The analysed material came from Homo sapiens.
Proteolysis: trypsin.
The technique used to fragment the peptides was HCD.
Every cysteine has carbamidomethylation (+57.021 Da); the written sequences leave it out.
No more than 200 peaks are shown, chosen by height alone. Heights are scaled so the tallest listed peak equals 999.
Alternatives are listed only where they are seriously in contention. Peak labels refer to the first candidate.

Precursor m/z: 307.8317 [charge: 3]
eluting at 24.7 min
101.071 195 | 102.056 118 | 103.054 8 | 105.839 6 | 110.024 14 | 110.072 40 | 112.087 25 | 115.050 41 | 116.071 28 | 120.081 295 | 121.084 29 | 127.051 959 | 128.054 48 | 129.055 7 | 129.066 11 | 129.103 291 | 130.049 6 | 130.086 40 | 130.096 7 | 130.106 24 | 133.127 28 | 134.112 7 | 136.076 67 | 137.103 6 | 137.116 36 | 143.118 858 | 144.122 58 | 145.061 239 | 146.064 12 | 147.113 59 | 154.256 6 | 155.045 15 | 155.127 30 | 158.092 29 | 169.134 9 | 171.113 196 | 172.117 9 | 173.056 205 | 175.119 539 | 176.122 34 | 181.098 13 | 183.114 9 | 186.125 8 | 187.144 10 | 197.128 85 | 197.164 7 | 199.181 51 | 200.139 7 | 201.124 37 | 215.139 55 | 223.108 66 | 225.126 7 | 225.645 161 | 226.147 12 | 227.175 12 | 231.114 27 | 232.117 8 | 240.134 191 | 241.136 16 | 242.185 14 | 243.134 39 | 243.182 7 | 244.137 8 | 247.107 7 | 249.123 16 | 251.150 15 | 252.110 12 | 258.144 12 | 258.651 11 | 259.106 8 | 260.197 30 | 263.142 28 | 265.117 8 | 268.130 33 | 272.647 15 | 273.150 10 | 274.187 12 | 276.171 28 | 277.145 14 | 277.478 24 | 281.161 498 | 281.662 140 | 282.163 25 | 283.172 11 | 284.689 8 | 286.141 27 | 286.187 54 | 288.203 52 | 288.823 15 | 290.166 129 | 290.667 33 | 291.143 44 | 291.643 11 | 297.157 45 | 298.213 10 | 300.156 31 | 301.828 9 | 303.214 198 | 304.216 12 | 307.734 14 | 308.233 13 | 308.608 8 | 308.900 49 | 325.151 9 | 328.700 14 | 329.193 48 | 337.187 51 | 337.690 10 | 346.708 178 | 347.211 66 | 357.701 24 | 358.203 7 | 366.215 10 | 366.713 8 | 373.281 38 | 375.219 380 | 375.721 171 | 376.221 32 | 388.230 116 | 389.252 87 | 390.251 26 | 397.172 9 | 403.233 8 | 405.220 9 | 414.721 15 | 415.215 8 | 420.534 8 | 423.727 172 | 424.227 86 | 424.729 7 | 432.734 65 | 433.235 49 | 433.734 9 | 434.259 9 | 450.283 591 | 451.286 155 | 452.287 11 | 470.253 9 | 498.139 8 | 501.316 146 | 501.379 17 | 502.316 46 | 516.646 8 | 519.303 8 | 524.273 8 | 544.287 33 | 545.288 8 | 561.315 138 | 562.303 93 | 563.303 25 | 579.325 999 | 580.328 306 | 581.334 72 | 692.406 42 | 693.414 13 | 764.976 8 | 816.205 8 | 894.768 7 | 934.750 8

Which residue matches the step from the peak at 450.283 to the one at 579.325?
Gap: 129.042 | Match: glutamate (E) | Residue mass: 129.043

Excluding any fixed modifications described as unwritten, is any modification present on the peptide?
None to report.

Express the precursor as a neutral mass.
Mass (neutral) 920.473 Da, computed as (m/z − 1.00728) × 3.

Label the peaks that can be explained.
175.119 y1 +R, 303.214 y2 +K, 450.283 y3 +F, 225.645 y3++, 579.325 y4 +E, 290.166 y4++, 692.406 y5 +L, 346.708 y5++, 375.219 y6++ +G, 432.734 y7++ +D, 288.823 y7+++, 173.056 b2 +GD, 158.092 y1-NH3, 286.187 y2-NH3, 561.315 y4-H2O, 562.303 y4-NH3, 281.161 y4-H2O++, 366.215 y6-H2O++, 423.727 y7-H2O++, 155.045 b2-H2O, 325.151 b4-H2O, 145.061 a2, 301.828 p-H2O+++, 143.118 int. GL-CO, 171.113 int. GL, 215.139 int. LE-CO, 225.126 int. LE-H2O, 243.134 int. LE, 276.171 int. FK, 286.141 int. DGL, 300.156 int. GLE, 102.056 E immonium, 112.087 R-NH3 immonium, 120.081 F immonium, 121.084 F immonium iso1, 144.122 int. GL-CO iso1, 146.064 a2 iso1, 172.117 int. GL iso1, 176.122 y1 iso1, 226.147 y3++ iso1, 244.137 int. LE iso1, 281.662 y4-H2O++ iso1, 282.163 y4-H2O++ iso2, 290.667 y4++ iso1, 304.216 y2 iso1, 347.211 y5++ iso1, 366.713 y6-H2O++ iso1, 375.721 y6++ iso1, 376.221 y6++ iso2, 424.227 y7-H2O++ iso1, 424.729 y7-H2O++ iso2, 433.235 y7++ iso1, 433.734 y7++ iso2, 451.286 y3 iso1, 452.287 y3 iso2, 563.303 y4-NH3 iso1, 580.328 y4 iso1, 581.334 y4 iso2, 693.414 y5 iso1

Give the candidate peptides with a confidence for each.
GDGLEFKR
Match confidence: 99%